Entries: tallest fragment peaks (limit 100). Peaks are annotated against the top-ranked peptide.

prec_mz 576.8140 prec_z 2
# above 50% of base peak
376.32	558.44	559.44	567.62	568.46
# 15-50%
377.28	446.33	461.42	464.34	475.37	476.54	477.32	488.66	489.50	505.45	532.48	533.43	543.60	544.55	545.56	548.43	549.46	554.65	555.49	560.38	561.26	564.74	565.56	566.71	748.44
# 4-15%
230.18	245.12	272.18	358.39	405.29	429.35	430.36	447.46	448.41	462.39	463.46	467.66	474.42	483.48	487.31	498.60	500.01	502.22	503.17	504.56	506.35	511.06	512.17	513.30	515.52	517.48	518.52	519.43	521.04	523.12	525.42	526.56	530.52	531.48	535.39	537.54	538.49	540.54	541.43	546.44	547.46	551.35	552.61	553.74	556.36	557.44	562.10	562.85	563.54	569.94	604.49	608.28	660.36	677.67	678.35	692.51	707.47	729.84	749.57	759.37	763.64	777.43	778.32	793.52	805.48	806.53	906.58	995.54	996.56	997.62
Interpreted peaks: 446.33: b2, 447.46: b2 isotope, 461.42: y4, 567.62: p-H2O^2, 608.28: y5, 692.51: b4, 707.47: y6
Assignment: (tmt)-SEVFATNR (90%)
Modifications: a TMT 6/10/11-plex tag on the N-terminus; Mass error: -0.3 ppm; Bonds covered: 3 of 7; Protein's organism: Synechococcus sp.; Measured neutral mass: 1151.613 Da; Order taken from the database: S1-E2, A5-R8

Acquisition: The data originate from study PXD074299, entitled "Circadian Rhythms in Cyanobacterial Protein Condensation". Sampled organism(s): Synechococcus elongatus PCC 7942 = FACHB-805. Sample details: strain: PCC 7942; time: dawn; extract: insoluble pellet fraction. Proteins were cut into peptides with trypsin. MS instrument: Orbitrap Fusion Lumos | fragmentation: CID. Fragment masses are of low resolution, good to about 0.5 m/z.